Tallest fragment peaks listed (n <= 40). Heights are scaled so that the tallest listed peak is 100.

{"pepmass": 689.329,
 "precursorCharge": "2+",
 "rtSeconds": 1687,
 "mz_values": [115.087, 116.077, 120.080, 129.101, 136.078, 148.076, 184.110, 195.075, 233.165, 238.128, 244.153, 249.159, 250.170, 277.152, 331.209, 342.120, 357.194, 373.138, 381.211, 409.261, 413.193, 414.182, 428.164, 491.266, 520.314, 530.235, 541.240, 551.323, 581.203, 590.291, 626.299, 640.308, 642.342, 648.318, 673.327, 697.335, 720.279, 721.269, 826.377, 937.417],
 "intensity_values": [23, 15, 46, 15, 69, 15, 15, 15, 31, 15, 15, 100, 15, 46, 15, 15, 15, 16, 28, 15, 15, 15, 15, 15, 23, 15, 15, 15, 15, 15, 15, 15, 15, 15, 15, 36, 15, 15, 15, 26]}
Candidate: YLFQEGVC(cam)YAK (prob. 0.99)
Mods: carbamidomethylation on C8
Elemental formula: C64H92N14O18S
Calculated monoisotopic mass: 1376.6435 Da
Matched intensity: 43%
Backbone bonds with an ion: 6 of 10
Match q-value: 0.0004
Neutral mass: 1376.643 Da
Residues the ladder does not order: Y1-L2, F3-Q4, Y9-K11
Ion assignments: 249.159 [a2] | 136.078 [imm Y] | 120.080 [imm F] | 277.152 [b2] | 697.335 [y6] | 381.211 [y3] | 129.101 [y1-H2O] | 541.240 [y4] | 640.308 [y5] | 826.377 [y7]

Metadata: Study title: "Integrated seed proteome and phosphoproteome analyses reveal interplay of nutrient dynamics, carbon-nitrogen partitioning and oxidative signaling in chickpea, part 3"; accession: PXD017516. The biological material was derived from Cicer arietinum. Recorded for this sample: material: seed; extract: TiO2 phosphopeptide enrichment. The proteins had been digested by trypsin. MS instrument: TripleTOF 6600.